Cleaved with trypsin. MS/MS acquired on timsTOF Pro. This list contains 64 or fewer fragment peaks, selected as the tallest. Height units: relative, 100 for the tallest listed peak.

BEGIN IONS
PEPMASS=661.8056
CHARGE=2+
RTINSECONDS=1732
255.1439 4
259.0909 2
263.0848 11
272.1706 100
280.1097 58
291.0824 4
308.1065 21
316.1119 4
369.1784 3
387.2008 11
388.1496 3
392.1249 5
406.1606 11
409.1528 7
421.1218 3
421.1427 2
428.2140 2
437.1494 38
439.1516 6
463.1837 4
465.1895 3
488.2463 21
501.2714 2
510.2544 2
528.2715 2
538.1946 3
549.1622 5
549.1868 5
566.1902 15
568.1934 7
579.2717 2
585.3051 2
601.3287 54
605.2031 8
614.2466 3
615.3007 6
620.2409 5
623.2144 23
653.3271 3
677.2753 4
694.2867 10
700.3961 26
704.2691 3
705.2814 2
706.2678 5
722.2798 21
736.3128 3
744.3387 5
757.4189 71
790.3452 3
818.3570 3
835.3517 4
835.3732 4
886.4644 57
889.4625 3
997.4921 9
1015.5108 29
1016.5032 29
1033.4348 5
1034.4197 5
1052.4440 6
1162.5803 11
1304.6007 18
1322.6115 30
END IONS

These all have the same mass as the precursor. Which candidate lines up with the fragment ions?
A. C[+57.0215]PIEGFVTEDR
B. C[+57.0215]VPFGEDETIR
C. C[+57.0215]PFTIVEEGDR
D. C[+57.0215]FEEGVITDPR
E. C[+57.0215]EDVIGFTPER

D

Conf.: 0.99
Interpreted peaks: 255.1439 y2-NH3; 259.0909 int. EE; 272.1706 y2; 280.1097 a2; 308.1065 b2; 316.1119 int. EEG; 387.2008 y3; 388.1496 int. FEE-H2O; 406.1606 int. FEE; 409.1528 a3; 437.1494 b3; 463.1837 int. FEEG; 488.2463 y4; 538.1946 a4; 566.1902 b4; 601.3287 y5; 605.2031 b5-H2O; 623.2144 b5; 694.2867 a6; 700.3961 y6; 704.2691 b6-H2O; 722.2798 b6; 757.4189 y7; 835.3732 b7; 886.4644 y8; 997.4921 y9-H2O; 1015.5108 y9; 1033.4348 b9-H2O; 1162.5803 y10; 1322.6115 p